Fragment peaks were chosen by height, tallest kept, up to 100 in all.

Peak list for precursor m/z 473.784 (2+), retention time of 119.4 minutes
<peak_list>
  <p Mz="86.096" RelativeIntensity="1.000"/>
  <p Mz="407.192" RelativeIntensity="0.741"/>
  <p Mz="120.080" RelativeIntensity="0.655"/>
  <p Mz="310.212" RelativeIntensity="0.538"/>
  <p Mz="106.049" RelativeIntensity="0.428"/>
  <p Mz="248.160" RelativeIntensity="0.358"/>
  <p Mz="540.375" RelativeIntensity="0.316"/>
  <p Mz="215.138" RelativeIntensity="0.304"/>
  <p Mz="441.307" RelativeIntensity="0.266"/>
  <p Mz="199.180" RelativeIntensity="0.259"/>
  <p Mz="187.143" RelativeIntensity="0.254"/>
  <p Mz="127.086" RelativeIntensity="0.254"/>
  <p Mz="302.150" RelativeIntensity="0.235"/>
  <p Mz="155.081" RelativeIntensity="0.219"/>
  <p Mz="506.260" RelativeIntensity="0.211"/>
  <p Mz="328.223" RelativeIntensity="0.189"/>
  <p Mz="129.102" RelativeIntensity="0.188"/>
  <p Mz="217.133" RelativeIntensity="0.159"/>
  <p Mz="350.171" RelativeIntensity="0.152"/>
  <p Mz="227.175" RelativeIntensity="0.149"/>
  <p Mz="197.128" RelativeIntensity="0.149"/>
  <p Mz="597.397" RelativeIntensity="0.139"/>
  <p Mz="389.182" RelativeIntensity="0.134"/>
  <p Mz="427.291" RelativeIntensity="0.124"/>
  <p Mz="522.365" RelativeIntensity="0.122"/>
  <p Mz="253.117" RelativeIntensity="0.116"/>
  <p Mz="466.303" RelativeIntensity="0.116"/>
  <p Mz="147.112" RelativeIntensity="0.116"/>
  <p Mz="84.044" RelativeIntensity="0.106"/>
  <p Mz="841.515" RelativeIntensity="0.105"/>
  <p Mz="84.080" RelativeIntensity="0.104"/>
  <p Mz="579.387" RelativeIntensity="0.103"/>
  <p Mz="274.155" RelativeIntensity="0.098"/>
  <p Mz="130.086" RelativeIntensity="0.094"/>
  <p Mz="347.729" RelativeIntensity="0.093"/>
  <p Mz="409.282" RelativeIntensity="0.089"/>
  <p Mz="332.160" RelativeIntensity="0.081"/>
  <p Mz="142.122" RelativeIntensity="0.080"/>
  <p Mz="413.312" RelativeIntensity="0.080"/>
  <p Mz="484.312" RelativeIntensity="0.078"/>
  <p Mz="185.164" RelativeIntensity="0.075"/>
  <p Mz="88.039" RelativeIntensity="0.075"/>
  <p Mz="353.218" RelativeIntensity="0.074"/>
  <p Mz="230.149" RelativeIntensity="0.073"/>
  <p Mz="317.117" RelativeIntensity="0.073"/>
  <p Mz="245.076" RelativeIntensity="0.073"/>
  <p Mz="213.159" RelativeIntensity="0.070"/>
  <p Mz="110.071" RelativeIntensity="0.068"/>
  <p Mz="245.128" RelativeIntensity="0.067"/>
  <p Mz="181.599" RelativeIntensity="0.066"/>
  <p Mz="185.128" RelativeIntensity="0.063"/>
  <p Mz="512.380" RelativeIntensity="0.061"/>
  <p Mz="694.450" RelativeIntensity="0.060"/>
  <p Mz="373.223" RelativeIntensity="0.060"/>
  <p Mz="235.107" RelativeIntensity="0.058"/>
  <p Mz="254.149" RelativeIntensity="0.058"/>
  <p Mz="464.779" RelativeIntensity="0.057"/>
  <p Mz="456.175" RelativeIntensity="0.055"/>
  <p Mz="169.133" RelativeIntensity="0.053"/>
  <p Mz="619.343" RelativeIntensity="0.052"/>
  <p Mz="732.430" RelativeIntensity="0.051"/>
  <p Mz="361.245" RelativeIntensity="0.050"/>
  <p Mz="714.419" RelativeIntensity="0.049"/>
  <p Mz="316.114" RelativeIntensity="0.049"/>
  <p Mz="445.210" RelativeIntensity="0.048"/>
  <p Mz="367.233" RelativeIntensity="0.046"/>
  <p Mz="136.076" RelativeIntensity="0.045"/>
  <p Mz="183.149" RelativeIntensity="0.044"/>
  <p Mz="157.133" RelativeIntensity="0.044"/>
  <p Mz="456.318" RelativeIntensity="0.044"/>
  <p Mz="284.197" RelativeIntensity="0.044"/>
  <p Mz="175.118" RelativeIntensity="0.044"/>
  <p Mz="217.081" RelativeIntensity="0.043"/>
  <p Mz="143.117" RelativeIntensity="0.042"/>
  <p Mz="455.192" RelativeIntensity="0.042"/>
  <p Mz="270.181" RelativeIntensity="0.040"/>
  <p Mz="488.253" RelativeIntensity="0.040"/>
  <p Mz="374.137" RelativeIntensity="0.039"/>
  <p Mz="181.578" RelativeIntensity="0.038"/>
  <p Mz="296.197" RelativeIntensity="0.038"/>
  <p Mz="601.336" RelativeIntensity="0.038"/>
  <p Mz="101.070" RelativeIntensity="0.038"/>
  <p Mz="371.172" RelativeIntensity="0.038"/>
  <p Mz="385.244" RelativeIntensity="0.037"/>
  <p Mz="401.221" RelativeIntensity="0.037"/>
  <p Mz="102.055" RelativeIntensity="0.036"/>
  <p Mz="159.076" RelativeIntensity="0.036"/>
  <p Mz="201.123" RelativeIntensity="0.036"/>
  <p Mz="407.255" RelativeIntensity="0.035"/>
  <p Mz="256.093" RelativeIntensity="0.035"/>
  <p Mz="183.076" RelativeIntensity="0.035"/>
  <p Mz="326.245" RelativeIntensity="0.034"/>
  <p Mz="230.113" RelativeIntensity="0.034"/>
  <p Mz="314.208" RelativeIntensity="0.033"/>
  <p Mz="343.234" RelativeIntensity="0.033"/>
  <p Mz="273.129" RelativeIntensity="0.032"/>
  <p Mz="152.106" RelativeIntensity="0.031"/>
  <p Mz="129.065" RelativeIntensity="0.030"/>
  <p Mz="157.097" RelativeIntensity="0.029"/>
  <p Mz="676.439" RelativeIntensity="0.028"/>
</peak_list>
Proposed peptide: LTIIVGPFS
Reliability: confident
Molecular formula: C46H75N9O12 | Monoisotopic mass: 945.5535 Da | Intensity explained: 73% | Backbone bonds with an ion: 7 of 8 | From protein: EGF-containing fibulin-like extracellular matrix protein 1 (EFEMP1, Q12805) | Residues: 484-492 | Precursor neutral mass: 945.553 Da | Order not shown by the fragments: L1-T2
What each peak is: Imm-L/I (86.096) | y1-H2O+ (88.039) | y1+ (106.049) | Imm-F (120.080) | int GP-CO (127.086) | int VG-CO (129.102) | int GP (155.081) | int VG (157.097) | int IV-CO (185.164) | a2+ (187.143) | b2-H2O+ (197.128) | int II-CO (199.180) | int IV (213.159) | b2+ (215.138) | int PF-CO (217.133) | int II (227.175) | y2-H2O+ (235.107) | int PF (245.128) | y2+ (253.117) | int VGP (254.149) | int IVG (270.181) | int GPF (302.150) | b3-H2O+ (310.212) | int IIV (326.245) | b3+ (328.223) | y3-H2O+ (332.160) | y3+ (350.171) | int IVGP (367.233) | y4-H2O+ (389.182) | int VGPF (401.221) | y4+ (407.192) | a4+ (413.312) | int TIIV (427.291) | b4+ (441.307) | parent-H2O++ (464.779) | y5-H2O+ (488.253) | y5+ (506.260) | a5+ (512.380) | b5-H2O+ (522.365) | b5+ (540.375) | b6-H2O+ (579.387) | b6+ (597.397) | y6-H2O+ (601.336) | y6+ (619.343) | b7-H2O+ (676.439) | b7+ (694.450) | y7-H2O+ (714.419) | y7+ (732.430) | b8+ (841.515)

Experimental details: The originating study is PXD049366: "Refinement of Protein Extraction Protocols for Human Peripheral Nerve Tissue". Source organism: Homo sapiens. Experimental condition: material: sural nerve tissue, fresh frozen; extract: RIPA buffer then 8 M urea, Bullet Blender; dose: 4700 µg tissue. Proteolysis was carried out with trypsin. The mass spectrometer used was Orbitrap Eclipse, with HCD as the fragmentation method.